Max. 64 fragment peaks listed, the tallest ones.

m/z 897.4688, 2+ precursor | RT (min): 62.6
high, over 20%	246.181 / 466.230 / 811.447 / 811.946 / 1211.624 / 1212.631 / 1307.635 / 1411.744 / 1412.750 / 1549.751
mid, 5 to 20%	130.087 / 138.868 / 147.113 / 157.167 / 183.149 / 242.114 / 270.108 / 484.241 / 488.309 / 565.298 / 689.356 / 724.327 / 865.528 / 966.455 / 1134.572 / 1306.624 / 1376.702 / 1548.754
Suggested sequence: [Carbamidomethyl]-DPITVPERPEDLEVK
Certainty: leaning
Next best: D[Carbamidomethyl]PITVPERPEDLEVK (doubtful)
Too few site-determining ions to place the modification firmly.
From protein: Titin (Ttn, A2ASS6); Organism: Mus musculus; Observed mass: 1792.923 Da
Annotated peaks, taking the likeliest candidate: y1-NH3 (130.087); y1 (147.113); a2 (242.114); y2 (246.181); b2 (270.108); b4-H2O (466.230); b4 (484.241); y4 (488.309); b5-H2O (565.298); internal PERPED (724.327); y14 2+ (811.447); y14 2+ isotope (811.946); y10 (1211.624); y10 isotope (1212.631); b11 (1306.624); y12 (1411.744); y12 isotope (1412.750); b13 (1548.754); b13 isotope (1549.751)

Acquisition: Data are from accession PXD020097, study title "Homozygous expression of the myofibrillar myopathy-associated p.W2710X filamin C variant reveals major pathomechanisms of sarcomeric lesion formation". Organism: Mus musculus. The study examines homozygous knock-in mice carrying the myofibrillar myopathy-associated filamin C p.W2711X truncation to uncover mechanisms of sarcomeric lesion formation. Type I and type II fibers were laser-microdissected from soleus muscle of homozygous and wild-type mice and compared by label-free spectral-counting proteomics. Sample conditions: material: soleus muscle fiber sarcoplasm, laser-microdissected; extract: tryptic digest. The protease used was trypsin. What were the spectra measured on? Q Exactive.